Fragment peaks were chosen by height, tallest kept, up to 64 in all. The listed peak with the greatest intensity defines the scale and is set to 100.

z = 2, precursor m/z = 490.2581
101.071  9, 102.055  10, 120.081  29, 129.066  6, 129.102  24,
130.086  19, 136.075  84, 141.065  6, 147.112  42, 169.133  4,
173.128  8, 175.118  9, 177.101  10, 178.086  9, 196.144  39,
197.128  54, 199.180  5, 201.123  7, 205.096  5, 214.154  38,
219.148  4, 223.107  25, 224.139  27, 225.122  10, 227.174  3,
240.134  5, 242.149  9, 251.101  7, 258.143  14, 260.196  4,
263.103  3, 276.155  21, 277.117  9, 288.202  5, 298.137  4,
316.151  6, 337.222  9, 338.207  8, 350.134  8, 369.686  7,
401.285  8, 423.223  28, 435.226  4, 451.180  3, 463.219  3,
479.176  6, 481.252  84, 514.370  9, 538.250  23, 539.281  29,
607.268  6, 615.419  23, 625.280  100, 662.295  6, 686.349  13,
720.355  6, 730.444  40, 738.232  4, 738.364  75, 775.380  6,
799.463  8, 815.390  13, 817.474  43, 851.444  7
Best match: QLLSDFEK
Certainty: near certain, 99%
Modified residues: none | Formula: C44H70N10O15 | Mass error: -0.6 ppm | Cleavages seen: 7 of 7 | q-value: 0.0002 | Order not fixed by the main ion series: none
Assigned peaks: a1 101.071, imm. E 102.055, imm. F 120.081, y1-H2O 129.102, y1-NH3 130.086, y1 147.112, LS-CO internal 173.128, LL-CO internal 199.180, LS internal 201.123, a2 214.154, b2-H2O 224.139, b2-NH3 225.122, LL internal 227.174, b2 242.149, y2-H2O 258.143, DF internal 263.103, y2 276.155, FE internal 277.117, LSD-H2O internal 298.137, LSD internal 316.151, b3-H2O 337.222, b3-NH3 338.207, SDF internal 350.134, y6++ 369.686, y3 423.223, LSDF internal 463.219, SDFE internal 479.176, p-H2O++ 481.252, y4 538.250, b5-H2O 539.281, y5-H2O 607.268, y5 625.280, b6-H2O 686.349, y6-H2O 720.355, y6 738.364, b7-H2O 815.390, y7 851.444
Further peaks fit a co-eluting peptide: YSDTLILR, 2+, precursor 490.77. Ions: y1 175.118, b2 251.101, y2 288.202, y3 401.285, y4 514.370, y5 615.419, y6 730.444, y7 817.474

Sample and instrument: The sample was sourced from Marchantia polymorpha. Sample conditions: run type: fraction series; material: thallus with rhizoids; pooled conditions: Tak-1, Tak-2, Mpfer-1, Mpmri-1; extract: strong cation exchange fractionation; fraction: SCX fraction 6. Peptides were generated by digestion with trypsin. Measured on Q Exactive Plus (HCD).